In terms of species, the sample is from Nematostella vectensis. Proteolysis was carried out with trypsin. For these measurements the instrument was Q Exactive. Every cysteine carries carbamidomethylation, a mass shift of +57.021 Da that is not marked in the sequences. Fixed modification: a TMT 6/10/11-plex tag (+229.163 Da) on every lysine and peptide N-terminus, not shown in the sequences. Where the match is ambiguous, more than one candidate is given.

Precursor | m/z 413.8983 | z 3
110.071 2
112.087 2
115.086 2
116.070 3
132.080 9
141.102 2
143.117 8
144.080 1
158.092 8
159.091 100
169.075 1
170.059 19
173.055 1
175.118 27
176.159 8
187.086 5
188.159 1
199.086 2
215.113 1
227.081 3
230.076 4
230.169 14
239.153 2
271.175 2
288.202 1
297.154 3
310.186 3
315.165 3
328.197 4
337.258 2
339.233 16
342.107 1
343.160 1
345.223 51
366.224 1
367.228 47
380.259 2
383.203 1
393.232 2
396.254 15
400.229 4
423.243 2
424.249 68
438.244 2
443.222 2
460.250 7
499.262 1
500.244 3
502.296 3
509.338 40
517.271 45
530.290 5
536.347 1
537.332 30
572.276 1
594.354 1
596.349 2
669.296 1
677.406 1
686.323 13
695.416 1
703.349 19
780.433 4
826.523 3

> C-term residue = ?
R, arginine.

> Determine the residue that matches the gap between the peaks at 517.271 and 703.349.
Measured gap 186.078 versus residue mass 186.079: a match to tryptophan (W).

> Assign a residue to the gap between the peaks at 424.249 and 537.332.
The residue matching the gap of 113.083 is leucine or isoleucine (L/I), residue mass 113.084.

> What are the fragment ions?
- 175.12: y1 +R
- 288.20: y2 +L
- 345.22: y3 +G
- 460.25: y4 +D
- 517.27: y5 +G
- 703.35: y6 +W
- 367.23: b1 +H
- 424.25: b2 +G
- 537.33: b3 +L
- 780.43: b5 +WG
- 158.09: y1-NH3
- 271.18: y2-NH3
- 328.20: y3-NH3
- 443.22: y4-NH3
- 499.26: y5-H2O
- 500.24: y5-NH3
- 686.32: y6-NH3
- 339.23: a1
- 396.25: a2
- 509.34: a3
- 173.06: internal GD
- 230.08: internal GDG
- 343.16: internal GDGL
- 110.07: imm H
- 112.09: imm R-NH3
- 159.09: imm W
- 230.17: cleaved tag

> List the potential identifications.
HGLWGDGLR, 99%

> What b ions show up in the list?
b1, b2, b3 and b5.

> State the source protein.
Hcy-binding domain-containing protein (NEMVEDRAFT_v1g236455, A7RLS1), residues 322 to 330.

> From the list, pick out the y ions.
y1, y2, y3, y4, y5 and y6.